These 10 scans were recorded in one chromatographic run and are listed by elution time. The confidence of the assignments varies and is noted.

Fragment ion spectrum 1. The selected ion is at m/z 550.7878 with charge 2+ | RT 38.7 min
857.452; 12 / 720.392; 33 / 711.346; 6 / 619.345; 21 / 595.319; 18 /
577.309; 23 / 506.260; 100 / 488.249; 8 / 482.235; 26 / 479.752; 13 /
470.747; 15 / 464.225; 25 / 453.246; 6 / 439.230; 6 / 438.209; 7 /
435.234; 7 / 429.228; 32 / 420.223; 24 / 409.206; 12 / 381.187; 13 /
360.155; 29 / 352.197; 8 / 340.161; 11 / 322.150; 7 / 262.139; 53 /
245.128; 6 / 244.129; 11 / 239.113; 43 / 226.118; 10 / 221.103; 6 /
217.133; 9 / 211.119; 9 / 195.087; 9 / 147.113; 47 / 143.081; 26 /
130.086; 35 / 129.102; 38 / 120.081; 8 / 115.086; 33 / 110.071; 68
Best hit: [+43.0058]-VTHTLPFDK
ID confidence: high
Modified residues: carbamylation on the N-terminus; Error: -4.7 ppm
What each peak is: {"110.071": "imm H", "115.086": "a1", "120.081": "imm F", "129.102": "y1-H2O", "130.086": "y1-NH3", "143.081": "b1", "147.113": "y1", "211.119": "int. TH-CO", "217.133": "int. PF-CO", "221.103": "int. TH-H2O", "226.118": "b2-H2O", "239.113": "int. TH", "244.129": "b2", "245.128": "int. PF", "262.139": "y2", "322.150": "int. THT-H2O", "340.161": "int. THT", "352.197": "int. HTL", "360.155": "int. PFD", "381.187": "b3", "409.206": "y3", "420.223": "b7(2+)", "429.228": "y7(2+)", "453.246": "int. THTL", "464.225": "b4-H2O", "470.747": "y8-H2O(2+)", "479.752": "y8(2+)", "482.235": "b4", "488.249": "y4-H2O", "506.260": "y4", "577.309": "b5-H2O", "595.319": "b5", "619.345": "y5", "720.392": "y6", "857.452": "y7"}

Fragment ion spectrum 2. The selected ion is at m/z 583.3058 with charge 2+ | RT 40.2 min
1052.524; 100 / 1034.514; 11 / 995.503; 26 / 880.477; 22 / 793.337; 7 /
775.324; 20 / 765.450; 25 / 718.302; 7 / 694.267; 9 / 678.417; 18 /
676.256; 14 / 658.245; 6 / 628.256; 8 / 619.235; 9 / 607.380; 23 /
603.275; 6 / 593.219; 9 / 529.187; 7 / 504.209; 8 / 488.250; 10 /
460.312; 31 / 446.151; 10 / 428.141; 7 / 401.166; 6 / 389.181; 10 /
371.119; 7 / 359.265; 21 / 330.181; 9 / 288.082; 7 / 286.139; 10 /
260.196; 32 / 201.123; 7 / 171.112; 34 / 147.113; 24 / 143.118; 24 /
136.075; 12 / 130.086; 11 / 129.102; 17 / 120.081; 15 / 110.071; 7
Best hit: IGDDSAFTVLK
ID confidence: high
Modified residues: none; Error: -4.8 ppm
What each peak is: {"120.081": "imm F", "129.102": "y1-H2O", "130.086": "y1-NH3", "143.118": "a2", "147.113": "y1", "171.112": "b2", "201.123": "int. TV", "260.196": "y2", "286.139": "b3", "288.082": "int. GDD", "359.265": "y3", "401.166": "b4", "460.312": "y4", "607.380": "y5", "678.417": "y6", "765.450": "y7", "880.477": "y8", "995.503": "y9", "1034.514": "y10-H2O", "1052.524": "y10"}

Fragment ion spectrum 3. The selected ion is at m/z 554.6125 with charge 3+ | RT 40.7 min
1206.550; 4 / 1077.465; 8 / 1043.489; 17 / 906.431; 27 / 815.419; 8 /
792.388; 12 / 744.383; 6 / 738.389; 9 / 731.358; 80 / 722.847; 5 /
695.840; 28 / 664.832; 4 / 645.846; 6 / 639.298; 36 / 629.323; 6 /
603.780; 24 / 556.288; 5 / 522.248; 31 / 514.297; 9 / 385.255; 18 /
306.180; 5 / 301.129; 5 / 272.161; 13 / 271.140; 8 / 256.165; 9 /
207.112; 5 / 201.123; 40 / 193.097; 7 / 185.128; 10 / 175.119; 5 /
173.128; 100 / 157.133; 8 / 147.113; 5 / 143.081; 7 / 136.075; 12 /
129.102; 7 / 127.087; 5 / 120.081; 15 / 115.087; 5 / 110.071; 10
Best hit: SLALAYHNYEDLPR
ID confidence: high
Modified residues: none; Error: -3.2 ppm
What each peak is: {"110.071": "imm H", "136.075": "imm Y", "157.133": "int. LA-CO", "173.128": "a2", "175.119": "y1", "185.128": "int. LA", "201.123": "b2", "256.165": "int. ALA", "272.161": "b3", "301.129": "int. YH", "385.255": "y3", "522.248": "y8(2+)", "603.780": "y9(2+)", "629.323": "y5", "639.298": "b11(2+)", "695.840": "b12(2+)", "722.847": "y12-NH3(2+)", "731.358": "y12(2+)", "738.389": "b7-H2O", "792.388": "y6", "906.431": "y7", "1043.489": "y8", "1206.550": "y9"}

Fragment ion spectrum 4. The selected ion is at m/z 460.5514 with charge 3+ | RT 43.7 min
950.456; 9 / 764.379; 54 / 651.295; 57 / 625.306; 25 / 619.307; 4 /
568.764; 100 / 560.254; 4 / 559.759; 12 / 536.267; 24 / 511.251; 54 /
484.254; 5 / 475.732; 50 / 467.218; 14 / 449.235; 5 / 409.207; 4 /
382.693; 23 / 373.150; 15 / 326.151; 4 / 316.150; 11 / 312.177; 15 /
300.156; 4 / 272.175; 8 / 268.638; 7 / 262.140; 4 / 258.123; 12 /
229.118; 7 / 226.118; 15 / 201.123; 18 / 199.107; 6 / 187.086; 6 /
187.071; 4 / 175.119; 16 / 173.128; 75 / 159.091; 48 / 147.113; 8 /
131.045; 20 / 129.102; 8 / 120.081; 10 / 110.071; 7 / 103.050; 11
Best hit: [+43.0058]-SLDAWLDSHHR
ID confidence: high
Modified residues: carbamylation on the N-terminus; Error: -3.9 ppm
What each peak is: {"103.050": "a1", "110.071": "imm H", "131.045": "b1", "159.091": "imm W", "175.119": "y1", "187.071": "int. DA", "201.123": "int. LD-CO", "226.118": "b2-H2O", "229.118": "int. LD", "258.123": "int. AW", "268.638": "y4(2+)", "300.156": "int. LDA", "312.177": "y2", "316.150": "int. LDS", "326.151": "y5(2+)", "373.150": "int. DAW", "382.693": "y6(2+)", "449.235": "y3", "467.218": "y7-NH3(2+)", "475.732": "y7(2+)", "511.251": "y8(2+)", "536.267": "y4", "559.759": "y9-H2O(2+)", "560.254": "y9-NH3(2+)", "568.764": "y9(2+)", "625.306": "y10(2+)", "651.295": "y5", "764.379": "y6", "950.456": "y7"}

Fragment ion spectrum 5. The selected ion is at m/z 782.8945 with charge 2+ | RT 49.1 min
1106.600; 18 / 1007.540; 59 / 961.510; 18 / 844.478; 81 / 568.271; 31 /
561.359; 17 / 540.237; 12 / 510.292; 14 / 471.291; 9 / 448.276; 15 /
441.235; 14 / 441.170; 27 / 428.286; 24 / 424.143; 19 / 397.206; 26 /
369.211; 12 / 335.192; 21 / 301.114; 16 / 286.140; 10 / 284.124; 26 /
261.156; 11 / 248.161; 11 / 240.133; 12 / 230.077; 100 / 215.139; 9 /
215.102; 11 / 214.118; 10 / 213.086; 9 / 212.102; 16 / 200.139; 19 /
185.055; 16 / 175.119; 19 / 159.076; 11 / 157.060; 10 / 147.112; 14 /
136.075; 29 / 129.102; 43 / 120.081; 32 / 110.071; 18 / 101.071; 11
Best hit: N[+0.9840]NAGTVYPADLLSTK
ID confidence: low
Alternative assignments: NN[+0.9840]AGTVYPADLLSTK - low
The site of the modification is ambiguous.
What each peak is (best match): {"129.102": "y1-H2O", "136.075": "imm Y", "147.112": "y1", "159.076": "int. GT", "230.077": "b2", "248.161": "y2", "284.124": "int. PAD", "301.114": "b3", "335.192": "y3", "397.206": "int. PADL", "441.170": "b5-H2O", "448.276": "y4", "510.292": "int. PADLL", "540.237": "b6-H2O", "561.359": "y5", "844.478": "y8", "1007.540": "y9", "1106.600": "y10"}

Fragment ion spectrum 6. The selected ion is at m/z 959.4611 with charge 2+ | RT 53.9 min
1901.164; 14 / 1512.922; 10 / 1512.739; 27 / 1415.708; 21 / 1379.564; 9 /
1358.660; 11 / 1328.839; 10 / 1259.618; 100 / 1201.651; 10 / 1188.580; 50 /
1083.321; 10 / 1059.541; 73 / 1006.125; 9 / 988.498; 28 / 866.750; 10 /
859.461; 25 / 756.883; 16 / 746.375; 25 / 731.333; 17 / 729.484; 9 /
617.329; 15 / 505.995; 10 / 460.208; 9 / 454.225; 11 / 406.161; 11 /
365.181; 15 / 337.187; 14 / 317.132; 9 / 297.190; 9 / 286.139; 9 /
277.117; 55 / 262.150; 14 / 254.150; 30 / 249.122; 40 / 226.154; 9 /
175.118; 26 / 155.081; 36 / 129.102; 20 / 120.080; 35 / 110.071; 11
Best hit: FQ[+0.9840]EPGVAEAELEQNLSR
ID confidence: high
Modified residues: deamidation on Q2; Error: -2.1 ppm
What each peak is: {"120.080": "imm F", "155.081": "int. PG", "175.118": "y1", "249.122": "a2", "254.150": "int. PGV", "262.150": "y2", "277.117": "b2", "406.161": "b3", "454.225": "int. PGVAE", "617.329": "y5", "746.375": "y6", "756.883": "y14(2+)", "859.461": "y7", "988.498": "y8", "1059.541": "y9", "1188.580": "y10", "1259.618": "y11", "1415.708": "y13"}

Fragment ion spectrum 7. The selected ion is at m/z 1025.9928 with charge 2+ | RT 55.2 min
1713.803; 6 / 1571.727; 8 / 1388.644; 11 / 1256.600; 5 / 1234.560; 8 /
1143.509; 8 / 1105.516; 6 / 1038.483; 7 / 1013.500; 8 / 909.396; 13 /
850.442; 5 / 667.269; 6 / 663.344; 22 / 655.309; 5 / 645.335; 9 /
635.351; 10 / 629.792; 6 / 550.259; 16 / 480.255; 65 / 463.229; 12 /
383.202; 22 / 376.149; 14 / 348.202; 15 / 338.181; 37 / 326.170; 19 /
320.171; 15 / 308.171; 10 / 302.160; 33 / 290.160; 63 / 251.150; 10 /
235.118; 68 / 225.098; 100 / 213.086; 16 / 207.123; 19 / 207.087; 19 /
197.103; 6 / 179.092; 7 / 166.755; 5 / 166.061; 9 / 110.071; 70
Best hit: HSLPDLPYDYGALEPHIN
ID confidence: high
Modified residues: none; Error: -4.2 ppm
What each peak is: {"110.071": "imm H", "197.103": "a2", "207.087": "b2-H2O", "207.123": "int. PH-CO", "213.086": "int. PD", "225.098": "b2", "235.118": "int. PH", "251.150": "int. HI", "320.171": "b3-H2O", "326.170": "int. LPD", "338.181": "b3", "348.202": "int. PHI", "376.149": "int. PYD", "383.202": "y3", "463.229": "y4-NH3", "480.255": "y4", "550.259": "b5", "629.792": "b11(2+)", "635.351": "a6", "645.335": "b6-H2O", "663.344": "b6", "667.269": "int. PYDYGA", "850.442": "y8", "1013.500": "y9", "1038.483": "b9", "1388.644": "y12", "1571.727": "b14", "1713.803": "y15"}

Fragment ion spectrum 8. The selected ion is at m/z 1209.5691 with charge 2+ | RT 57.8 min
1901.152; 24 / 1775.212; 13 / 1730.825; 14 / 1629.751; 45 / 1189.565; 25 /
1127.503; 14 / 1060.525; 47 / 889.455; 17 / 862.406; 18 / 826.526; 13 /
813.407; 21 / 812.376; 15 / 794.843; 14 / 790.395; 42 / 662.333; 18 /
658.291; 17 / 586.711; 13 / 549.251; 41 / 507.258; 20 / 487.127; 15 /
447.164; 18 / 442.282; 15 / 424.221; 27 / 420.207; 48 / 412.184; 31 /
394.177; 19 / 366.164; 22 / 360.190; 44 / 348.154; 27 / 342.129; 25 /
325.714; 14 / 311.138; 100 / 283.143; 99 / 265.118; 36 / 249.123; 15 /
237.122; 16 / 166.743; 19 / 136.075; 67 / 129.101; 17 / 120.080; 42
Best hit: FYLTYTPEDVEGNVQLETGDK
ID confidence: high
Modified residues: none; Error: -1.6 ppm
What each peak is: {"120.080": "imm F", "129.101": "y1-H2O", "136.075": "imm Y", "237.122": "int. TY-CO", "265.118": "int. TY", "283.143": "a2", "311.138": "b2", "342.129": "int. PED", "348.154": "int. TYT-H2O", "366.164": "int. TYT", "420.207": "y4", "424.221": "b3", "507.258": "b4-H2O", "549.251": "y5", "662.333": "y6", "790.395": "y7", "889.455": "y8", "1060.525": "y10", "1189.565": "y11", "1629.751": "y15"}

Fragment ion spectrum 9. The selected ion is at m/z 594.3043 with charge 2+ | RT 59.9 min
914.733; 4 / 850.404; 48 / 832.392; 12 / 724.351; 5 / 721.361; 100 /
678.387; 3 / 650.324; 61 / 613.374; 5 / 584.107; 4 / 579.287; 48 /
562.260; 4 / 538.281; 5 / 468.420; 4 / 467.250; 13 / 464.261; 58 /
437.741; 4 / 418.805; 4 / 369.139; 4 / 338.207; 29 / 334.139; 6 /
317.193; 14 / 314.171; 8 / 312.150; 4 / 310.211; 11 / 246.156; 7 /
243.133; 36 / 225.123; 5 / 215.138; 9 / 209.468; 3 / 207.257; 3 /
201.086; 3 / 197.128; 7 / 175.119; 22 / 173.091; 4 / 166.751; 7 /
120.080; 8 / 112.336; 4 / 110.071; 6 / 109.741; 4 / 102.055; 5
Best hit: [-17.0265]-QLLEAADFAAR
ID confidence: high
Modified residues: cyclisation to pyroglutamate on the N-terminus; Error: -3.5 ppm
What each peak is: {"102.055": "imm E", "120.080": "imm F", "173.091": "int. EA-CO", "175.119": "y1", "197.128": "a2", "201.086": "int. EA", "215.138": "int. LE-CO", "225.123": "b2", "243.133": "int. LE", "246.156": "y2", "310.211": "a3", "314.171": "int. LEA", "317.193": "y3", "334.139": "int. ADF", "338.207": "b3", "464.261": "y4", "467.250": "b4", "538.281": "b5", "562.260": "y5-NH3", "579.287": "y5", "650.324": "y6", "721.361": "y7", "724.351": "b7", "832.392": "y8-H2O", "850.404": "y8"}

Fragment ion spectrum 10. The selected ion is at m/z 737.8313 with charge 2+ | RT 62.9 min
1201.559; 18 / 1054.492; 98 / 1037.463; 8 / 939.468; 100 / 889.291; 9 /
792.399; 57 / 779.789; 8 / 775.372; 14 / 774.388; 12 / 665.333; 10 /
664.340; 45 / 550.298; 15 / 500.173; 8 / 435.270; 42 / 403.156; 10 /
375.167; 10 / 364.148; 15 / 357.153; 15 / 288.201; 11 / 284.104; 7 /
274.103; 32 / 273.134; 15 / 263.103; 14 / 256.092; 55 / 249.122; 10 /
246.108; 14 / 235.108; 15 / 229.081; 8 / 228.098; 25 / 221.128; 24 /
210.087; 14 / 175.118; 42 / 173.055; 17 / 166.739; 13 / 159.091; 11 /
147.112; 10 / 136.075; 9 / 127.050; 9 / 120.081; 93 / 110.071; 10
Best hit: N[+0.9840]GTFDFQNDFLR
ID confidence: high
Modified residues: deamidation on N1; Error: -3.0 ppm
What each peak is: {"120.081": "imm F", "173.055": "b2", "175.118": "y1", "221.128": "int. TF-CO", "235.108": "int. FD-CO", "246.108": "a3", "249.122": "int. TF", "256.092": "b3-H2O", "263.103": "int. FD", "274.103": "b3", "288.201": "y2", "364.148": "int. TFD", "403.156": "b4-H2O", "435.270": "y3", "550.298": "y4", "664.340": "y5", "774.388": "y6-H2O", "775.372": "y6-NH3", "792.399": "y6", "939.468": "y7", "1037.463": "y8-NH3", "1054.492": "y8", "1201.559": "y9"}

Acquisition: Sample source (organism): Homo sapiens. Recorded for this sample: clinical group: histologically normal; time: adult; material: liver; extract: basic reversed-phase peptide fractionation; method: basic reversed-phase fractionation, LTQ Orbitrap Velos; fraction: 10. The method of fragmentation was HCD.